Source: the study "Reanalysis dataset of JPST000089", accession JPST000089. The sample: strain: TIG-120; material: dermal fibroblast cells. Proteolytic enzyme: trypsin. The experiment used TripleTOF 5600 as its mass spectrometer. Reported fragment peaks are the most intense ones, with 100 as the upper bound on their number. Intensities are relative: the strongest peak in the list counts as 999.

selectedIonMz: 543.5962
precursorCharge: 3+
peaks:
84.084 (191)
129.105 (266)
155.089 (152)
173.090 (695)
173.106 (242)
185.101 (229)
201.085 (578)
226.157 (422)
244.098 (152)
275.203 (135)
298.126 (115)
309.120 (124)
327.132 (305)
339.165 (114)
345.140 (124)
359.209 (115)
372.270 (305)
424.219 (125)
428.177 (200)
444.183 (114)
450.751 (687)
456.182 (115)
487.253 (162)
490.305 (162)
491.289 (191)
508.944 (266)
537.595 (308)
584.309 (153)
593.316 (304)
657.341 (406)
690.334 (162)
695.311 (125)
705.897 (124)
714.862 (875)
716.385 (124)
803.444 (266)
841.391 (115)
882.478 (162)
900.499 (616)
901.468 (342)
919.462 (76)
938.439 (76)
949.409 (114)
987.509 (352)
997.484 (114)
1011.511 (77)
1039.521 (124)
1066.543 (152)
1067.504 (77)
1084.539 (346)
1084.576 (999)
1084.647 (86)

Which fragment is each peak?
275.203 → y2
716.385 → y6
450.751 → y8++
987.509 → y9
1084.576 → y10
593.316 → y11++
657.341 → y13++
714.862 → y14++
201.085 → b2
882.478 → y8-H2O
1066.543 → y10-H2O
584.309 → y11-H2O++
173.090 → a2
537.595 → p-H2O+++
226.157 → internal PK
327.132 → internal NET-H2O
345.140 → internal NET
428.177 → internal PSNE

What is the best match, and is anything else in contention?
AEDGATPSPSNETPKK
Estimated confidence: firm